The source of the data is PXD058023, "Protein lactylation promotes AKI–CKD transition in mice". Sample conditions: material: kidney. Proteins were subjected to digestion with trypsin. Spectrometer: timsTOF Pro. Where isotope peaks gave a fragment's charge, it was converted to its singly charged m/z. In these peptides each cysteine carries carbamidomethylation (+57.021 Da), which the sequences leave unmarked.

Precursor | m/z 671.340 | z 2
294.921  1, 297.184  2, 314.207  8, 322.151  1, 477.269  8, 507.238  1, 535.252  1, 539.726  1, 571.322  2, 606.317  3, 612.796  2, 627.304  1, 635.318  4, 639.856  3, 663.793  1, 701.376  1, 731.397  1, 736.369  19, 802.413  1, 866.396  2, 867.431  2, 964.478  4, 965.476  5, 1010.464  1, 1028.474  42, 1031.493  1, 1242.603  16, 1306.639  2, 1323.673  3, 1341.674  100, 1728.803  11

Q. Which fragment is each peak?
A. 322.15 = y2 | 635.32 = y5 | 736.37 = y6 | 1028.47 = y8 | 1242.60 = y9 | 314.21 = b2 | 477.27 = b3 | 606.32 = b4 | 571.32 = y5-64 | 964.48 = y8-64 | 1010.46 = y8-18 | 612.80 = y9-18^2+ | 297.18 = b2-17 | 1341.67 = precursor

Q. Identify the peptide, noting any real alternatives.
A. VK(hib)YETELAM(ox)R, probability 0.90